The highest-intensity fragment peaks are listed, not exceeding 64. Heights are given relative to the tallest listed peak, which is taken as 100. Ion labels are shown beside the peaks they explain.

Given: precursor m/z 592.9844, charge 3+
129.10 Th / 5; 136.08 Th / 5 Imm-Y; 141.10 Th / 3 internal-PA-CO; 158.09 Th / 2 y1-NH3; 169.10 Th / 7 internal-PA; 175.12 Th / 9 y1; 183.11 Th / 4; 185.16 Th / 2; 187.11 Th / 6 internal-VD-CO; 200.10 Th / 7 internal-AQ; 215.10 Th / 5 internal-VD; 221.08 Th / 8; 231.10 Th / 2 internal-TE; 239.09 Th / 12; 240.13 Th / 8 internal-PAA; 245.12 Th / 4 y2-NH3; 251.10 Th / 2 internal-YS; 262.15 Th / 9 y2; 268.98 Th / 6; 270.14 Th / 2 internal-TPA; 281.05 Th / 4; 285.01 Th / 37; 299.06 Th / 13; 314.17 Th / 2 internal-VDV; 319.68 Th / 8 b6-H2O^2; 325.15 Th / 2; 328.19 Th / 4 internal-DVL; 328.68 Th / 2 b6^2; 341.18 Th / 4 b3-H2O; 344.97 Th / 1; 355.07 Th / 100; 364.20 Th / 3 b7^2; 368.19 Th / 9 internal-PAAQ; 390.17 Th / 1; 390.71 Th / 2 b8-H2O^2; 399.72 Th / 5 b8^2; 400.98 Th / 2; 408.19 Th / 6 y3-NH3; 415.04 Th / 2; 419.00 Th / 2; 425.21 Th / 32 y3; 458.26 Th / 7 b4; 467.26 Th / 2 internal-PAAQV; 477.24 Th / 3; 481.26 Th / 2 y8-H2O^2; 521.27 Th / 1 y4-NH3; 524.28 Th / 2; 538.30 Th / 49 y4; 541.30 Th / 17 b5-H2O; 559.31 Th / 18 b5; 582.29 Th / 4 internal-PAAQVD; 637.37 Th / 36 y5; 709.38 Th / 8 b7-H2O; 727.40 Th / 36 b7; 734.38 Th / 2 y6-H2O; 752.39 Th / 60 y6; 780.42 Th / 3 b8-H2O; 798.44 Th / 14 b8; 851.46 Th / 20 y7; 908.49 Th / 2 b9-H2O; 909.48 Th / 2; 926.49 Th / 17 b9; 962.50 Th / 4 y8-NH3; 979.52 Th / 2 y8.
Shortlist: {"KTEVTPAAQVDVLYSR": "99%"}
Modified residues: none | Elemental formula: C78H129N21O26 | Mass error: -5.8 ppm | Share of listed intensity explained: 68% | Bonds covered: 12 of 15 | From protein: Lck-interacting transmembrane adapter 1 (LIME1, Q9H400) | Location: 187-202 | Species: Homo sapiens

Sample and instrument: Taxon: Homo sapiens. The fragmentation method was HCD.